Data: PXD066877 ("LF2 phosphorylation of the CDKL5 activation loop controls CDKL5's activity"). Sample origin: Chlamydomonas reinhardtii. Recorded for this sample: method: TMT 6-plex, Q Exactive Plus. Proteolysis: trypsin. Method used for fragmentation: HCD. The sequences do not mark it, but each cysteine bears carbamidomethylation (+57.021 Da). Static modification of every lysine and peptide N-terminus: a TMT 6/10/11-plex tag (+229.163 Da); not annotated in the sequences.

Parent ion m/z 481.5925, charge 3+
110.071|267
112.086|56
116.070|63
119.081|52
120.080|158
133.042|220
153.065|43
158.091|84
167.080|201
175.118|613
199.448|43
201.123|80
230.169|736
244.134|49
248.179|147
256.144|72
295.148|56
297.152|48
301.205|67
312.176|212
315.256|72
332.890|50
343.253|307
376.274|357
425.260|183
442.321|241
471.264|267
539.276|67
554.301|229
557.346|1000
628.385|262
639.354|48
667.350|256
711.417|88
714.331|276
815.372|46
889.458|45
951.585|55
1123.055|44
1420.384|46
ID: LVDATCELHR
Confidence: near certain, 99%
Precursor mass error: +0.4 ppm; Matched intensity: 69%; Cleavages seen: 9 of 9; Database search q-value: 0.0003; Observed mass: 1441.756 Da
Interpreted peaks: 557.346 [b(3)]; 230.169 [cleaved tag]; 175.118 [y(1)]; 343.253 [b(1)]; 714.331 [y(5)]; 110.071 [H immonium]; 628.385 [b(4)]; 442.321 [b(2)]; 554.301 [y(4)]; 133.042 [C(cam) immonium]; 312.176 [y(2)]; 425.260 [y(3)]; 711.417 [b(5)-H2O]; 158.091 [y(1)-NH3]; 315.256 [a(1)]; 295.148 [y(2)-NH3]; 112.086 [R-NH3 immonium]; 815.372 [y(6)]; 889.458 [b(6)]